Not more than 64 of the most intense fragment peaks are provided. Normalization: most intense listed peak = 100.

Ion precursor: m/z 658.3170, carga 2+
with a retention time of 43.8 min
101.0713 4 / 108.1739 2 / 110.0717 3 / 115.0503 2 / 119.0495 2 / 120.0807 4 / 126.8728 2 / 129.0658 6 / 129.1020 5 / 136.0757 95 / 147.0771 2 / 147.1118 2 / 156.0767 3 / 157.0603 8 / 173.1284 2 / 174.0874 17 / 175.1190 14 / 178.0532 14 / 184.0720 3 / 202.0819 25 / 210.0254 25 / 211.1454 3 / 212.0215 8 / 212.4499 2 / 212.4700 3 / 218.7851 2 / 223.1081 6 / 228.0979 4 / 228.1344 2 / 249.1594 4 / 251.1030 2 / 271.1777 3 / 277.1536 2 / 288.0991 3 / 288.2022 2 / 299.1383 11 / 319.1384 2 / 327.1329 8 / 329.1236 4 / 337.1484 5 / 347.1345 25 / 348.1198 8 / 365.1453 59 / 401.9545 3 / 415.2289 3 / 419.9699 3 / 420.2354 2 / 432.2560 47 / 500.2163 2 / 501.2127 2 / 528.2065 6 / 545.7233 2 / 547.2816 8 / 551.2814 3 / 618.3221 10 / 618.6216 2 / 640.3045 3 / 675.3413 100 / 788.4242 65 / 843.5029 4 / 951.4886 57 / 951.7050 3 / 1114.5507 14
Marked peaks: GA-CO internal (101.0713), GA internal (129.0658), Y immonium (136.0757), a_2 (174.0874), y_1 (175.1190), b_2-H2O (184.0720), b_2 (202.0819), SY-CO internal (223.1081), YI-CO internal (249.1594), SY internal (251.1030), y_2-NH3 (271.1777), YI internal (277.1536), y_2 (288.2022), YY-CO internal (299.1383), YY internal (327.1329), a_3 (337.1484), b_3-H2O (347.1345), b_3-NH3 (348.1198), b_3 (365.1453), y_4-NH3 (415.2289), y_4 (432.2560), a_4 (500.2163), b_4 (528.2065), y_5 (547.2816), y_6 (618.3221), y_7 (675.3413), y_8 (788.4242), y_9 (951.4886), y_10 (1114.5507)
Best match: NSYYIGADGSLR
Chance of being right: 99%
Could also be: none close
Formula: C57H86N16O20 | Share of listed intensity explained: 82% | Bond coverage: 9 of 11 | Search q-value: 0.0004 | Neutral mass: 1314.619 Da | Residues the ladder does not order: N1-S2, G9-S10

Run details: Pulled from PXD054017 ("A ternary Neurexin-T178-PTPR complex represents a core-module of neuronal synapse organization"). The study's record names Mus musculus and Rattus norvegicus. The proteins underwent trypsin digestion.